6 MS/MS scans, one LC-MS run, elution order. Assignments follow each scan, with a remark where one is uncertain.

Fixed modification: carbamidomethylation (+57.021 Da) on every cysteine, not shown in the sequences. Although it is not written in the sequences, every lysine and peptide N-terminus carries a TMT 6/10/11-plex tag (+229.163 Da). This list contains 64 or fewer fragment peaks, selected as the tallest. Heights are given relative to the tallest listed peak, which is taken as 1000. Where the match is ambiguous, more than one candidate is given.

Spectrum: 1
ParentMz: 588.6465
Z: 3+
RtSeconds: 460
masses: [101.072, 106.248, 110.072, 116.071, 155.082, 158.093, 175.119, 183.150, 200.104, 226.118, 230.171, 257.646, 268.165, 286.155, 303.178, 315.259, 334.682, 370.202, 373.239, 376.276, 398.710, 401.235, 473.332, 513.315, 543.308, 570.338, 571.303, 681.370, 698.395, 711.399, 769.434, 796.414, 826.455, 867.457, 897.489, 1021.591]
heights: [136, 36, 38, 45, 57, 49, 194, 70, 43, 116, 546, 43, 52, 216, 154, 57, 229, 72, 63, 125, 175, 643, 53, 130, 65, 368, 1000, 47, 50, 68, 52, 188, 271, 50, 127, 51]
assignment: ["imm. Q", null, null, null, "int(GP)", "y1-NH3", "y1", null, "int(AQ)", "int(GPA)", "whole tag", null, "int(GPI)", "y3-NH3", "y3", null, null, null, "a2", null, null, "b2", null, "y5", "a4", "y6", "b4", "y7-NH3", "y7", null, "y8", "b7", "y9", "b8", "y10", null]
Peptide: GNP(+15.99)GPAGAAGAQGPIGAR 0.75; alternatively another sequence or form 0.25

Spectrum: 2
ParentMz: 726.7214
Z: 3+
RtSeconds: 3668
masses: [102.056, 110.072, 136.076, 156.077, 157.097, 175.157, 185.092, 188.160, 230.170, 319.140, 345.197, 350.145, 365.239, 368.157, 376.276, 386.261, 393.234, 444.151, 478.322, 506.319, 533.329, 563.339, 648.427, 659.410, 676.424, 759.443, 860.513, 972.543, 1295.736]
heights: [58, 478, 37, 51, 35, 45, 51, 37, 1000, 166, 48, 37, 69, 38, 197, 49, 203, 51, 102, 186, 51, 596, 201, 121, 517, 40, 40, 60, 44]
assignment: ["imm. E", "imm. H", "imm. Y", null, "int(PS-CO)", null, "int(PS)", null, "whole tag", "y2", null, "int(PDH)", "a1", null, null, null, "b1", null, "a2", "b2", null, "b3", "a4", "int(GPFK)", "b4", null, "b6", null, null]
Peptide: YLGLPSEGPFKPDHY 0.90

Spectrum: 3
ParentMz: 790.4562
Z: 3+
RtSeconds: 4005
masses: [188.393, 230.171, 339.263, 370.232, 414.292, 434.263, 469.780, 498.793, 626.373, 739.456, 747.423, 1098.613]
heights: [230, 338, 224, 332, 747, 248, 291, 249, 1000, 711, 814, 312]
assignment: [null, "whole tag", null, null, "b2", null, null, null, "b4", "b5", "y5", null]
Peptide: ALPDLQAGSVVVLQGGEQK isolated at M+2 0.60; alternatively another sequence or form 0.40

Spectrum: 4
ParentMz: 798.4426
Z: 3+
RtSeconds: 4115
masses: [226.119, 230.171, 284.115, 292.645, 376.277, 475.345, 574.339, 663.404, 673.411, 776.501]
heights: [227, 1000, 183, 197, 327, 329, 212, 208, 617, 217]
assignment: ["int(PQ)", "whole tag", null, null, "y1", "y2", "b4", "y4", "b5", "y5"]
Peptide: TSGVVTSCTGVLPQLGMVK isolated at M+1 0.50; alternatively TSGVVTSCTGVLPQ(+0.98)LGMVK 0.35
Deamidation and a 13C precursor both add about 1 Da.

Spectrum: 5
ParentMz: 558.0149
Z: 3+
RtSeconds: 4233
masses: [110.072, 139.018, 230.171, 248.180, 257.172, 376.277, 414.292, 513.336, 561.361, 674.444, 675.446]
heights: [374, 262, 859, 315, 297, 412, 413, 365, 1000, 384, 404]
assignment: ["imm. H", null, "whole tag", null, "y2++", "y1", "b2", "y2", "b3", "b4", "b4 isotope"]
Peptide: LAFLVGQSIHK isolated at M+1 0.99

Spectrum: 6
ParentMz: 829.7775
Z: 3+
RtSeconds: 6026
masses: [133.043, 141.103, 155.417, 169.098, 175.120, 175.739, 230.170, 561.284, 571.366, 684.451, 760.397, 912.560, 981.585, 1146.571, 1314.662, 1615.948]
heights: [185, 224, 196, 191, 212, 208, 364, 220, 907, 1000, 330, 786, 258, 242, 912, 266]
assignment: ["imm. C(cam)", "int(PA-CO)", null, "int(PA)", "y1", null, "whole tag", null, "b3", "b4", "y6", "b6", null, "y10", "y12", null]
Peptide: LVELLDCVPAGESLSLEQQR isolated at M+2 0.90

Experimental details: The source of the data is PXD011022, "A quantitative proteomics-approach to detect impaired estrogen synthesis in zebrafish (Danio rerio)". Sample source (organism): Danio rerio. Sample details: material: testis; time: 21 days exposure. The digesting enzyme was trypsin. Tandem mass spectra were obtained on Q Exactive.